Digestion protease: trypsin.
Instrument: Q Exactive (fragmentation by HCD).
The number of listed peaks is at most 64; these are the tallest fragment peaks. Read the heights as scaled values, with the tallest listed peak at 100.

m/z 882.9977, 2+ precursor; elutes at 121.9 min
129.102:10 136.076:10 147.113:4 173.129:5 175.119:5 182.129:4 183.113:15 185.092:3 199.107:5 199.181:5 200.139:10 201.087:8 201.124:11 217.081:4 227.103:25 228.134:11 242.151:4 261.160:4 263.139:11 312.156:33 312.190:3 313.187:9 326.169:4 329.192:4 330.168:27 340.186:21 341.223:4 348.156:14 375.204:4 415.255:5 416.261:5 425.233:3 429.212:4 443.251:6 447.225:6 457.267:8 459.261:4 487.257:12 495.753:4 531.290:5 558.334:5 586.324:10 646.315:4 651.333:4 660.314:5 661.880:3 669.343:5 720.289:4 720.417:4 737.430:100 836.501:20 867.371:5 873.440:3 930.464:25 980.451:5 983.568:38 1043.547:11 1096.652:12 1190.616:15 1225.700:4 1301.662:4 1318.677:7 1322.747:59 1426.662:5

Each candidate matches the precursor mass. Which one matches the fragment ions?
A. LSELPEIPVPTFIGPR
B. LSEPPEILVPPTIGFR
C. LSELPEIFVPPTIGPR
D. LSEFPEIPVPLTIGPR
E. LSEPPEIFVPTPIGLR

C, that is, LSELPEIFVPPTIGPR.

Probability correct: 99%
Ion assignments: 173.129 = a(2), 175.119 = y(1), 183.113 = b(2)-H2O, 199.107 = int(PT), 201.124 = b(2), 217.081 = int(SE), 227.103 = int(PE), 261.160 = int(IF), 312.156 = b(3)-H2O, 312.190 = int(PTI), 329.192 = y(3), 330.168 = b(3), 340.186 = int(ELP), 415.255 = a(4), 443.251 = b(4), 487.257 = int(PEIF), 586.324 = int(PEIFV), 651.333 = b(6)-H2O, 661.880 = y(12)++, 669.343 = b(6), 737.430 = y(7), 836.501 = y(8), 983.568 = y(9), 1096.652 = y(10), 1225.700 = y(11), 1322.747 = y(12)